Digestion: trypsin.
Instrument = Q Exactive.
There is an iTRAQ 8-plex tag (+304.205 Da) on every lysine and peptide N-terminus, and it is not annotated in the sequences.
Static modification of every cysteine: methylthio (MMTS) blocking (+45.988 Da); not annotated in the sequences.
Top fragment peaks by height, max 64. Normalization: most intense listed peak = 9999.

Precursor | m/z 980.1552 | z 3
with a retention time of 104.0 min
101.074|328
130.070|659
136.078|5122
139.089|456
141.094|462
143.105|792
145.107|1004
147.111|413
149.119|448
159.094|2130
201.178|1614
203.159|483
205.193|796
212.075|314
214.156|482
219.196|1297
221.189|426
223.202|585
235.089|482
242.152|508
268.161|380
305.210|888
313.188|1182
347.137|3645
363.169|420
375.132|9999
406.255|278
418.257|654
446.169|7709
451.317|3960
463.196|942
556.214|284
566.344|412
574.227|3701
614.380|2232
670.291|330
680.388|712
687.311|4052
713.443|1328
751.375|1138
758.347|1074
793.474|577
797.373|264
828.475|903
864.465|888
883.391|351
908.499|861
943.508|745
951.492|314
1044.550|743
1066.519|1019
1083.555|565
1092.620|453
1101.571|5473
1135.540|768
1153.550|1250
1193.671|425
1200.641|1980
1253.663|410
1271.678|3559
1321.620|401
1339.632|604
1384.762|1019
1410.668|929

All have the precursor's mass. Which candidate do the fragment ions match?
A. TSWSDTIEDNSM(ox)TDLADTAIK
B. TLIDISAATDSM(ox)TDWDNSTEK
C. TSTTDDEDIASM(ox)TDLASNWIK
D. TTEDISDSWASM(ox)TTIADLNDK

The peptide is TTEDISDSWASM(ox)TTIADLNDK (D). Matched b and y ion counts: 3 for A, 2 for B, 2 for C and 14 for D.

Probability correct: 99%
Explained peaks: 159.09 is imm(W) | 305.21 is cleaved tag | 451.32 is y1 | 566.34 is y2 | 680.39 is y3 | 751.38 is b4 | 793.47 is y4 | 864.47 is b5 | 908.50 is y5 | 951.49 is b6 | 1066.52 is b7 | 1092.62 is y7 | 1135.54 is b8-H2O | 1153.55 is b8 | 1193.67 is y8 | 1321.62 is b9-H2O | 1339.63 is b9 | 1410.67 is b10